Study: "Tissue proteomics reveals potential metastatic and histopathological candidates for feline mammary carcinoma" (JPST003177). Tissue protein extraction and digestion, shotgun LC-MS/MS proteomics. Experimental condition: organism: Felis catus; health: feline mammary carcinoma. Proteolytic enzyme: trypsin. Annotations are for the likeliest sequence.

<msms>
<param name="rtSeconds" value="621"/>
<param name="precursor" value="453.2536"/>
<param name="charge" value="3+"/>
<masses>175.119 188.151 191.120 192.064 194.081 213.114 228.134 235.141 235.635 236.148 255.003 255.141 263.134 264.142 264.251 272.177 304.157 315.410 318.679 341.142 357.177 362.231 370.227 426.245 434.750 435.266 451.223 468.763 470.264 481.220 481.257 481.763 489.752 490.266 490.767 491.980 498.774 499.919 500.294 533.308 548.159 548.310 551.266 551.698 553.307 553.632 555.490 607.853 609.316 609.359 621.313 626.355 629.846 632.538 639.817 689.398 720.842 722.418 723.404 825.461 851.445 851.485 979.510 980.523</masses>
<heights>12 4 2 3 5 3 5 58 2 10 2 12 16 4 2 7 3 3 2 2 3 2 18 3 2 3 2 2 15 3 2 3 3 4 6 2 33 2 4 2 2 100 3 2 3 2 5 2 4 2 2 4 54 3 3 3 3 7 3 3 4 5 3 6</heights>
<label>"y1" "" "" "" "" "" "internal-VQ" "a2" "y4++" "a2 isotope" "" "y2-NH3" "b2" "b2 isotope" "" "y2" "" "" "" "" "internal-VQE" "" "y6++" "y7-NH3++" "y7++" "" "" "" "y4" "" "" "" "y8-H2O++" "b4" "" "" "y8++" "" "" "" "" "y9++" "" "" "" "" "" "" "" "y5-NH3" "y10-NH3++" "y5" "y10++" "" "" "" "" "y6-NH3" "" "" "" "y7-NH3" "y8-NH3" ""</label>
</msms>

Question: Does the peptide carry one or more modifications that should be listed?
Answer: None.

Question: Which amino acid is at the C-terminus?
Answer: Arginine (R)

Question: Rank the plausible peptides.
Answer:
1) VYVQELRPTPR (99%)

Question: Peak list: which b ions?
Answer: b2 and b4.